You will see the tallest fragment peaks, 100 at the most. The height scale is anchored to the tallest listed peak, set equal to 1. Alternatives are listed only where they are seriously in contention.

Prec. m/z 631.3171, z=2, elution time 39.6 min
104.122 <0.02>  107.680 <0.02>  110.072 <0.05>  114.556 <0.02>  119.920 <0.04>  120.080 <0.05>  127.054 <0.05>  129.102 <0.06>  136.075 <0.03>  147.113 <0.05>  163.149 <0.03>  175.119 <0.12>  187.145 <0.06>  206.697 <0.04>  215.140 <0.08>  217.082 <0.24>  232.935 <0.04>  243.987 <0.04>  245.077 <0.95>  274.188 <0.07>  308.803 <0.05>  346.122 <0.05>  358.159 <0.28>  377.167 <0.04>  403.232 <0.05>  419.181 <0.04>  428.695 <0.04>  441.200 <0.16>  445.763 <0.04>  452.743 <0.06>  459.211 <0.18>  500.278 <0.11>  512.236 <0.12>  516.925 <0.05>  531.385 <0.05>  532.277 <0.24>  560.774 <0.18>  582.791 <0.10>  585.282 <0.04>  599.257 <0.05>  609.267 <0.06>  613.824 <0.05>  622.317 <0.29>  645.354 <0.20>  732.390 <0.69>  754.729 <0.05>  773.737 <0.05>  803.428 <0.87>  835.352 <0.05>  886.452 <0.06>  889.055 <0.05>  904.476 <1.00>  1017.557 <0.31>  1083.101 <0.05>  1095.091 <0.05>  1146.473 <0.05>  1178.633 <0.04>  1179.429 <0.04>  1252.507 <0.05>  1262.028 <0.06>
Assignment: DELTASLEEVR
Assignment confidence: 99%
Could also be: none close
Chemical formula: C52H88N14O22
Calculated monoisotopic mass: 1260.6198 Da
Precursor error: -0.1 ppm
Intensity explained: 76%
Measured neutral mass: 1260.620 Da
Fragment assignments: [(175.12, "y1+"), (187.15, "internal LT-CO"), (215.14, "internal LT"), (217.08, "a2+"), (245.08, "b2+"), (274.19, "y2+"), (358.16, "b3+"), (403.23, "y3+"), (441.20, "b4-H2O+"), (452.74, "y8++"), (459.21, "b4+"), (500.28, "y9-H2O++"), (512.24, "b5-H2O+"), (532.28, "y4+"), (622.32, "precursor-H2O++"), (645.35, "y5+"), (732.39, "y6+"), (803.43, "y7+"), (886.45, "y8-H2O+"), (904.48, "y8+"), (1017.56, "y9+")]

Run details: Resource study generating reference LC-MS/MS spectra for synthetic tryptic peptides covering nearly all canonical human gene products. Peptide pools are measured with different fragmentation schemes; there are no biological conditions. The sample: run type: standard. Fragmentation: HCD. These are synthetic peptides, not a digest.